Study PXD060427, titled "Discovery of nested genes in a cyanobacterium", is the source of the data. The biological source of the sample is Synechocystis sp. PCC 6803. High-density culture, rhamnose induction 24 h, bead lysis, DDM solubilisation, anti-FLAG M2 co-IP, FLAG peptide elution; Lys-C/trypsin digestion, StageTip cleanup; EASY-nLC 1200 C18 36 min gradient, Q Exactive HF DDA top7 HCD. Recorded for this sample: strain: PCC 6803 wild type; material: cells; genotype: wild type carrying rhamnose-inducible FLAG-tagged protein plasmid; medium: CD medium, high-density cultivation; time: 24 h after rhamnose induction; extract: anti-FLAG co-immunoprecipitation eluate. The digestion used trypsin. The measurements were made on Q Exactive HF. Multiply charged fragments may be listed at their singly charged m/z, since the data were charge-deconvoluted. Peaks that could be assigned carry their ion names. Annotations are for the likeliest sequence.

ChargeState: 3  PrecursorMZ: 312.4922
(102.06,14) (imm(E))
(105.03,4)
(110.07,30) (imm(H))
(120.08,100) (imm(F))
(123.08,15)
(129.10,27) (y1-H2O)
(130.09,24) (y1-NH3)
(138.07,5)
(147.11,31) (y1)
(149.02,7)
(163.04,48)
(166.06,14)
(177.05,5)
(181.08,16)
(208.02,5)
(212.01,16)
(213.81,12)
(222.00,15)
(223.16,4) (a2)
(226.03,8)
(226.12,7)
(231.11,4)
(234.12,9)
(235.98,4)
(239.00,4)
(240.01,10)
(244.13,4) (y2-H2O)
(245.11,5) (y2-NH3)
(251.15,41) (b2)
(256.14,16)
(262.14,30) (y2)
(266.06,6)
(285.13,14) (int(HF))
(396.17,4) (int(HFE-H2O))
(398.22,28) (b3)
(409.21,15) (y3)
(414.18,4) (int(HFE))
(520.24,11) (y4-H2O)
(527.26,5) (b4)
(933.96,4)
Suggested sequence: IHFEFDK
Reliability: 99%
Also possible: none found
Formula: C45H62N10O12; Precursor mass error: -0.1 ppm; Bond coverage: 5 of 6; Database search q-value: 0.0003; Protein: NAD(P)H-quinone oxidoreductase subunit I (ndhI, P26525); Organism: Synechocystis sp.